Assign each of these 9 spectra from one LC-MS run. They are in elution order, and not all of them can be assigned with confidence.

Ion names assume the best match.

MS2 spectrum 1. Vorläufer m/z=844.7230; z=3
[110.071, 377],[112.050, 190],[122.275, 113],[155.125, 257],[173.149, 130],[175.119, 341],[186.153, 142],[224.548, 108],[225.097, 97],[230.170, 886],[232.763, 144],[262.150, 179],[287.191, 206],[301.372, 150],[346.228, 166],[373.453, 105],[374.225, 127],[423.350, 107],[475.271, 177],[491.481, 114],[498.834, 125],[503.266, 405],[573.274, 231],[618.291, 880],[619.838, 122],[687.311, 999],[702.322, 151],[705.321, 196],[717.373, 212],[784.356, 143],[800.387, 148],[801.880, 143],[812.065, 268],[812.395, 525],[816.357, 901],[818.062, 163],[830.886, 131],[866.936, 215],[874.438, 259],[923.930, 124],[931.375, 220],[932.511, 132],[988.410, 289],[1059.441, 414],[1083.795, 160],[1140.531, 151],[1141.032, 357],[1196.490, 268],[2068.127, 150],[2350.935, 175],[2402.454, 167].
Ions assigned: y1 +R 175.119, y2 +S 262.150, y5 +SHS 573.274, y6 +E 702.322, y7 +N 816.357, y8 +N[Deamidated] 931.375, y9 +G 988.410, y10 +A 1059.441, y11 +H 1196.490, y14++ +PPK[TMT6plex] 874.438, b1 +[TMT6plex]-G 287.191, b2 +S 374.225, b3 +E 503.266, b4 +D 618.291, b5-H3PO4 687.311, b6-H3PO4 784.356, b8-H3PO4++ 619.838, b13-H3PO4++ 866.936, a2 346.228, a3 475.271, precursor-H3PO4+++ 812.065, internal SH 225.097, imm. H 110.071, intact tag 230.170, precursor-H3PO4+++ isotope 812.395
Possible identities:
* [TMT6plex]-GSEDS[Phospho]PPK[TMT6plex]HAGN[Deamidated]NESHSSR 80%
* [TMT6plex]-GSEDS[Phospho]PPK[TMT6plex]HAGNN[Deamidated]ESHSSR 10%
Measured neutral mass: 2531.147 Da

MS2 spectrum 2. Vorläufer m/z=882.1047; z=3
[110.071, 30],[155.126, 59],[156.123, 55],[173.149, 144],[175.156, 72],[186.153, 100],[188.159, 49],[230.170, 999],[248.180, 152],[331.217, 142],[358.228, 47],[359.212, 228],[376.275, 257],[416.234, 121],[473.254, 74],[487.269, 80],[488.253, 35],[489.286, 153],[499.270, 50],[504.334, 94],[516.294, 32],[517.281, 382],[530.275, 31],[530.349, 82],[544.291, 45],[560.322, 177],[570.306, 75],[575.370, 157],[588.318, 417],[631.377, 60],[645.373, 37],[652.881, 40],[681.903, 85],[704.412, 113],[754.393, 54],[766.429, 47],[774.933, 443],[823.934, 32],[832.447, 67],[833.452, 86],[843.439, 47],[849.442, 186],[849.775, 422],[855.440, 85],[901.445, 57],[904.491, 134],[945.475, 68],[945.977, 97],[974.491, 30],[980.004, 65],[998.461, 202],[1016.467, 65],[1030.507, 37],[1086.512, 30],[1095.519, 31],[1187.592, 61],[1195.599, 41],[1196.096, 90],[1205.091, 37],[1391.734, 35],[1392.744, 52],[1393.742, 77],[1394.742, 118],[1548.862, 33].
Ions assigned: y1 +K[TMT6plex] 376.275, y2 +Q 504.334, y3 +A 575.370, y4 +E 704.412, y5 +E 833.452, y6 +A 904.491, y7++ +K[TMT6plex] 631.377, y8++ +T 681.903, y10 +GE 1548.862, y10++ 774.933, y11++ +N[Deamidated] 832.447, b1 +[TMT6plex]-E 359.212, b2 +G 416.234, b3 +T 517.281, b4 +A 588.318, y11-NH3++ 823.934, y14-H3PO4++ 980.004, b3-H2O 499.270, b4-H2O 570.306, b6-H3PO4 754.393, b8-H3PO4 998.461, a1 331.217, a3 489.286, a4 560.322, precursor-H3PO4+++ 849.442, internal TK[TMT6plex]A 530.349, internal GETK[TMT6plex] 645.373, intact tag 230.170, precursor-H3PO4+++ isotope 849.775
Possible identities:
* [TMT6plex]-EGTAPS[Phospho]EN[Deamidated]GETK[TMT6plex]AEEAQK[TMT6plex] 90%
Error: +1.4 ppm | Measured neutral mass: 2643.292 Da

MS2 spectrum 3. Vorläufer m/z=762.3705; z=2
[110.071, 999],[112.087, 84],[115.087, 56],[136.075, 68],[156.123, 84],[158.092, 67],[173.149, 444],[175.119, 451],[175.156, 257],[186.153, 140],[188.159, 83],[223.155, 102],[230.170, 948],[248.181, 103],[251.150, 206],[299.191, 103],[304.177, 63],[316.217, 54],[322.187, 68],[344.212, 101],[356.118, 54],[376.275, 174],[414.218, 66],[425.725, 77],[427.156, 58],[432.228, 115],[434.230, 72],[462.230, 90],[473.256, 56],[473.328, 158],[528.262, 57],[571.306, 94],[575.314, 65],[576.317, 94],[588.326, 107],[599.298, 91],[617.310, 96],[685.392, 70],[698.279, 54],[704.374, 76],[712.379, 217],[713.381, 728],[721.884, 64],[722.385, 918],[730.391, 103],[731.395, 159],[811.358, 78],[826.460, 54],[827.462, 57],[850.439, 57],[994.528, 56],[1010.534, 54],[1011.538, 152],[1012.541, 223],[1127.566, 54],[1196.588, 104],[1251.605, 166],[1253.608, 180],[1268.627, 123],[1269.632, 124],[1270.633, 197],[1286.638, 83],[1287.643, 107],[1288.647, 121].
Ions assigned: y1 +R 175.119, y4 +ASE 462.230, y5 +L 575.314, y6 +H 712.379, y9 +NAL 1010.534, y1-NH3 158.092, b2-H3PO4 414.218, b3-H3PO4 528.262, b4-H3PO4 599.298, internal ALH 322.187, imm. H 110.071, imm. R-NH3 112.087, intact tag 230.170, y5 isotope 576.317, y6 isotope 713.381, y9 isotope 1011.538, y9 2nd isotope 1012.541
Possible identities:
* [TMT6plex]-S[Phospho]DNALHLASER at M+2 95%
Measured neutral mass: 1522.726 Da (M+2 peak)

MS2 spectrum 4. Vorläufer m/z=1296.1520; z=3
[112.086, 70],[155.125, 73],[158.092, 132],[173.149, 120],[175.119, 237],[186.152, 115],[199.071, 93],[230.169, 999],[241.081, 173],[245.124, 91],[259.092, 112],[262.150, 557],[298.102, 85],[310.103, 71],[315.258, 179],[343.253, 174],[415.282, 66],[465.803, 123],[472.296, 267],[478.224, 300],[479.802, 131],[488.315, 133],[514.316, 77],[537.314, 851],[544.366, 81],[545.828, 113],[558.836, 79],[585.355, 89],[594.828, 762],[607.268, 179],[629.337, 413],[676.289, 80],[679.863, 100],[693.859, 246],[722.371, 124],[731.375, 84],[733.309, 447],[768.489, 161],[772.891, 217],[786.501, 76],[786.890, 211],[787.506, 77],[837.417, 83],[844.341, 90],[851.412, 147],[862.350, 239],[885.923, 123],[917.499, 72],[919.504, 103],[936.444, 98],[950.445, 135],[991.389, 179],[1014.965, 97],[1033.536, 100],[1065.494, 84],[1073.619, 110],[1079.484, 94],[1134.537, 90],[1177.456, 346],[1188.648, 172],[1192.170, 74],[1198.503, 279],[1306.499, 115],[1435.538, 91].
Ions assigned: nothing assigned
Possible identities: not identified
Measured neutral mass: 3885.434 Da

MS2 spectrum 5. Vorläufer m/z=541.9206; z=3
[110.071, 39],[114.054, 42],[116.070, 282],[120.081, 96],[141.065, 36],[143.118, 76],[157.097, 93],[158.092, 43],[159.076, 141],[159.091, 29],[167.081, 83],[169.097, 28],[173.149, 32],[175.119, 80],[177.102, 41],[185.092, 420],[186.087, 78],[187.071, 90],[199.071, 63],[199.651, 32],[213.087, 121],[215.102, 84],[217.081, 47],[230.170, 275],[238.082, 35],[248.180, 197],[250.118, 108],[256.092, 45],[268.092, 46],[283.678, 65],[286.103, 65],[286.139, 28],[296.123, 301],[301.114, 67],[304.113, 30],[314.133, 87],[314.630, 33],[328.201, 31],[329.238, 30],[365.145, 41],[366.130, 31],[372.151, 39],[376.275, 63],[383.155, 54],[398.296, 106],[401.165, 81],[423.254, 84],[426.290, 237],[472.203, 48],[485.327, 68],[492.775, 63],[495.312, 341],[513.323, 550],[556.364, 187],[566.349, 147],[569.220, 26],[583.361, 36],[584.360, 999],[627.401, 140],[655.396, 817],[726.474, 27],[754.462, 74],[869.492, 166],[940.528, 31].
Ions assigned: y1 +P 116.070, b2 +[TMT6plex]-PV 426.290, b3 +S 513.323, b4 +A 584.360, b5 +A 655.396, b6 +V 754.462, b7 +D 869.492, b8 +A 940.528, y2-H3PO4 185.092, y3-H3PO4 314.133, y4-H3PO4 401.165, y5-H3PO4 472.203, b3-H2O 495.312, b4-H2O 566.349, a2 398.296, a3 485.327, a4 556.364, a5 627.401, a6 726.474, internal SA-H2O 141.065, internal AN-CO 158.092, internal SA 159.076, internal AN 186.087, internal DA 187.071, internal SE-H2O 199.071, internal VD 215.102, internal SE 217.081, internal AVD 286.139, internal DAN 301.114, internal DANA 372.151, intact tag 230.170
Possible identities:
* [TMT6plex]-PVSAAVDANASES[Phospho]P 95%
Error: +0.5 ppm | Measured neutral mass: 1622.740 Da

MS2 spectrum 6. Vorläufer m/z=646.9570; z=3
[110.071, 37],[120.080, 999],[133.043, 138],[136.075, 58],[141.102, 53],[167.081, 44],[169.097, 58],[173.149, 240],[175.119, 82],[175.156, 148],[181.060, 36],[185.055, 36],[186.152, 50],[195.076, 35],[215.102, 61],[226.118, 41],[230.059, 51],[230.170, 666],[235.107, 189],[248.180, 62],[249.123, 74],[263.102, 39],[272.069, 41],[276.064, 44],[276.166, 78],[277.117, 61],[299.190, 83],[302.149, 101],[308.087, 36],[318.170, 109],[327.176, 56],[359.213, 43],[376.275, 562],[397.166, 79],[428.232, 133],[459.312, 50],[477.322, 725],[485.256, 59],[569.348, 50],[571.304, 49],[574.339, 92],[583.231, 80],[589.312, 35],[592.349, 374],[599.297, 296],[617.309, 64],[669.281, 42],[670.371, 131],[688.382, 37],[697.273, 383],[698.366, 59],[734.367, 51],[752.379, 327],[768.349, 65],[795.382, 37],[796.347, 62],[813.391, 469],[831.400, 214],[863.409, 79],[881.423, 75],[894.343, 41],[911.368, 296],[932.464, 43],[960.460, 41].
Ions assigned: y1 +K[TMT6plex] 376.275, y2 +T 477.322, y3 +D 592.349, y4 +C[Carbamidomethyl] 752.379, y5 +E 881.423, b1 +[TMT6plex]-S[Phospho] 397.166, b3 +EG 583.231, b4 +N 697.273, b5 +V 796.347, b6 +D 911.368, y2-H2O 459.312, y3-H2O 574.339, y4-H2O 734.367, y5-H2O 863.409, b2-H3PO4 428.232, b3-H3PO4 485.256, b4-H3PO4 599.297, b5-H3PO4 698.366, b6-H3PO4 813.391, b6-NH3 894.343, b7-H3PO4 960.460, a4 669.281, a5 768.349, internal VD 215.102, internal DF-CO 235.107, internal FE-CO 249.123, internal DF 263.102, internal C[Carbamidomethyl]D 276.064, internal FE 277.117, imm. F 120.080, imm. C(cam) 133.043, intact tag 230.170
Possible identities:
* [TMT6plex]-S[Phospho]EGNVDFEC[Carbamidomethyl]DTK[TMT6plex] 99%
Error: +0.4 ppm | Measured neutral mass: 1937.849 Da | Cleavage: one end was not made by the enzyme

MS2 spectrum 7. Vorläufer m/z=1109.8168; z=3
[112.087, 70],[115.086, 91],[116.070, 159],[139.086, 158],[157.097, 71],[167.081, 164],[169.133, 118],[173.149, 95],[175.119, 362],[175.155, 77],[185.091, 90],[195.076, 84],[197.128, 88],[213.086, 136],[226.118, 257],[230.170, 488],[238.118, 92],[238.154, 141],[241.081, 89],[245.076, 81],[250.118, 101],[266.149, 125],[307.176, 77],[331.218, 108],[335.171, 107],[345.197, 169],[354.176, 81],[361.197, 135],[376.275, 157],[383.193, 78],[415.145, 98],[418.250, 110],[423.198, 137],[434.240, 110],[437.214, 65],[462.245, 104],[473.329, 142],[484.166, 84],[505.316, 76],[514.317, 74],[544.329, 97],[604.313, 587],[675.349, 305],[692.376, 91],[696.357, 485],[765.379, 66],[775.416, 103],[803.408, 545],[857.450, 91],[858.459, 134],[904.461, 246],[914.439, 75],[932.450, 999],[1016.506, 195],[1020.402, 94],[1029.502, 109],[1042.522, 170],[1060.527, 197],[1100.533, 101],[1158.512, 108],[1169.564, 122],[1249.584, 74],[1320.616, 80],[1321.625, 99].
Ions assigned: y1 +R 175.119, y2 +W 361.197, y3 +T 462.245, y5 +PH 696.357, y9 1158.512, b1 +[TMT6plex]-T 331.218, b2 +S 418.250, b4 +AD 604.313, b5 +A 675.349, b6 +Q 803.408, b7 +E 932.450, b8 +P 1029.502, b9 +A 1100.533, y6-H3PO4 765.379, y6-H3PO4++ 383.193, y9-H3PO4 1060.527, b7-H2O 914.439, b10-H3PO4 1169.564, a6 775.416, a7 904.461, internal SP-CO 157.097, internal SP-H2O 167.081, internal PV-CO 169.133, internal SP 185.091, internal PV 197.128, internal PQ 226.118, internal PQQ 354.176, imm. R-NH3 112.087, intact tag 230.170
Possible identities:
* [TMT6plex]-TSADAQEPAS[Phospho]PVVSPQQS[Phospho]PPTS[Phospho]PHTWR 55%
* [TMT6plex]-TSADAQEPAS[Phospho]PVVS[Phospho]PQQSPPTS[Phospho]PHTWR 20%
* [TMT6plex]-TSADAQEPASPVVS[Phospho]PQQS[Phospho]PPTS[Phospho]PHTWR 20%
Positional isomers that this scan does not fully resolve.
Measured neutral mass: 3326.429 Da

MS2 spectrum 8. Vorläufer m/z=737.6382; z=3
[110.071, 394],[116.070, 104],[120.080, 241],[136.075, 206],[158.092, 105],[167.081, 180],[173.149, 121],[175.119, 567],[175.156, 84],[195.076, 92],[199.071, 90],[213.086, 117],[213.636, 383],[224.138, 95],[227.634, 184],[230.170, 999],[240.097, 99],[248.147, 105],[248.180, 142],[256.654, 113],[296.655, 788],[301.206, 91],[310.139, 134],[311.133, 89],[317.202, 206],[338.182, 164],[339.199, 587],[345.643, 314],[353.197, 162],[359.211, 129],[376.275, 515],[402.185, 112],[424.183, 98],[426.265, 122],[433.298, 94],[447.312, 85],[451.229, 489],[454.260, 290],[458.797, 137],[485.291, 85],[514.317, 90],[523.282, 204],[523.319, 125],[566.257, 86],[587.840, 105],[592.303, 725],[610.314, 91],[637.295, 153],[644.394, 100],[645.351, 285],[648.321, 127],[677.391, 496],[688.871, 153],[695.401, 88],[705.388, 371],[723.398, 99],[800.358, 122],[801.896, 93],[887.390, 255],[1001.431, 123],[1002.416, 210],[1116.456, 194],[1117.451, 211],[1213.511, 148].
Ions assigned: y1 +R 175.119, y3 +FE 451.229, y4 +D 566.257, y5 +A 637.295, y6 +Y 800.358, y7 +S 887.390, y8 +N 1001.431, y9 +N[Deamidated] 1116.456, y10 +P 1213.511, b1 +[TMT6plex]-S 317.202, b2 +H 454.260, b2++ 227.634, b3++ +S[Phospho] 311.133, y1-NH3 158.092, b3-H3PO4 523.282, b4-H3PO4++ 345.643, b5-H3PO4++ 402.185, a2 426.265, internal PPN[Deamidated] 310.139, internal PPN[Deamidated]N 424.183, imm. H 110.071, imm. F 120.080, imm. Y 136.075, intact tag 230.170, y9 isotope 1117.451
Possible identities:
* [TMT6plex]-SHS[Phospho]S[Phospho]LPPN[Deamidated]NSYADFER 55%
* [TMT6plex]-SHS[Phospho]S[Phospho]LPPNN[Deamidated]SYADFER 35%
Measured neutral mass: 2209.893 Da

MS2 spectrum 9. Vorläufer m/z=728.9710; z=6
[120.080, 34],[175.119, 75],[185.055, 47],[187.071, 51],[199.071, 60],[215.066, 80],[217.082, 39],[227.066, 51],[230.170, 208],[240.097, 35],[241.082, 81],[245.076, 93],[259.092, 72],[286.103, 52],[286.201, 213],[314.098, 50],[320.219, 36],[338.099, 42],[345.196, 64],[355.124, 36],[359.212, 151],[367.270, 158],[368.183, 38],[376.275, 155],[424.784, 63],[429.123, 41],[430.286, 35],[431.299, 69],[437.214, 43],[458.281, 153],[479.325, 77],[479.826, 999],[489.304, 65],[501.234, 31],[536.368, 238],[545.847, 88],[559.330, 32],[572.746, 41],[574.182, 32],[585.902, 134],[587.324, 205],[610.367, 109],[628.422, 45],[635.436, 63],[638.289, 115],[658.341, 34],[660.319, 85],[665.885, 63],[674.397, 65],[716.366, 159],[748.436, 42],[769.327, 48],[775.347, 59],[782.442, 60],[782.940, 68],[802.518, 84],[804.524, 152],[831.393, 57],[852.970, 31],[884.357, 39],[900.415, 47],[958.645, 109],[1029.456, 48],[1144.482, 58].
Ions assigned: y1 +K[TMT6plex] 376.275, y2++ +K[TMT6plex] 367.270, y3++ +Q 431.299, y4 +P 958.645, y4++ 479.826, y4+++ 320.219, y5++ +I 536.368, y6++ +V 585.902, y7++ +V 635.436, b1 +[TMT6plex]-E 359.212, b2 +V 458.281, b3 +E 587.324, b4 +E 716.366, b5 +D 831.393, b6-H3PO4 900.415, b7-H3PO4 1029.456, b8-H3PO4 1144.482, a2 430.286, a3 559.330, internal GE 187.071, internal ED-CO 217.082, internal ED-H2O 227.066, internal EE-H2O 241.082, internal ED 245.076, internal EE 259.092, intact tag 230.170
Possible identities:
* [TMT6plex]-EVEEDS[Phospho]EDEEMS[Phospho]EDEEDDS[Phospho]SGEEVVIPQK[TMT6plex]K[TMT6plex] 40%
* [TMT6plex]-EVEEDS[Phospho]EDEEMS[Phospho]EDEEDDSS[Phospho]GEEVVIPQK[TMT6plex]K[TMT6plex] 30%
* [TMT6plex]-EVEEDS[Phospho]EDEEMSEDEEDDS[Phospho]S[Phospho]GEEVVIPQK[TMT6plex]K[TMT6plex] 25%
Positional isomers that this scan does not fully resolve.
Measured neutral mass: 4367.782 Da

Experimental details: The analysed material came from Homo sapiens. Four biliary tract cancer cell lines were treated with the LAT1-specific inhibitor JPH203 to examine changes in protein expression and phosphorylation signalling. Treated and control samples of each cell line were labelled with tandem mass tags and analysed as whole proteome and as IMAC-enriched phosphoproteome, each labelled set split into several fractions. The sample: strain: KKU-055; material: biliary tract cancer cells; extract: IMAC phosphopeptide enrichment. The digestion used trypsin. Spectra from Q Exactive.